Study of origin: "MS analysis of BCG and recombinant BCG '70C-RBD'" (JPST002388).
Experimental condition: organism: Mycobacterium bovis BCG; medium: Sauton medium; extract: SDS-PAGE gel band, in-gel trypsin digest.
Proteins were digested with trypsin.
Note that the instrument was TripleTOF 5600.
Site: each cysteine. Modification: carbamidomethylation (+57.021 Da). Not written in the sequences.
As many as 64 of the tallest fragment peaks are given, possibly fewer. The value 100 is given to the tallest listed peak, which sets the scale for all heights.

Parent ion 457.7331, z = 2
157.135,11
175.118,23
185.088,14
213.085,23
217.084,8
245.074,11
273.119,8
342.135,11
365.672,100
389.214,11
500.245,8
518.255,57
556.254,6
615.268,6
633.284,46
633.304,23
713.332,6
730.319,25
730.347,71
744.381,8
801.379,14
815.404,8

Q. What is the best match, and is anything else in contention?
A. IAPDEVDR, confident, 99%

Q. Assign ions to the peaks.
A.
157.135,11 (a2)
175.118,23 (y1)
185.088,14 (int. PD-CO)
213.085,23 (int. PD)
217.084,8 (int. DE-CO)
245.074,11 (int. DE)
273.119,8 (y2-NH3)
342.135,11 (int. PDE)
365.672,100 (y6 2+)
389.214,11 (y3)
500.245,8 (y4-H2O)
518.255,57 (y4)
556.254,6 (?)
615.268,6 (y5-H2O)
633.284,46 (y5)
633.304,23 (?)
713.332,6 (?)
730.319,25 (?)
730.347,71 (y6)
744.381,8 (?)
801.379,14 (y7)
815.404,8 (?)

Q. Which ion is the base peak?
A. m/z 365.672 represents y6 2+, namely the last 6 residues (PDEVDR), charge 2+.

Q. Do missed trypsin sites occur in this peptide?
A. None present.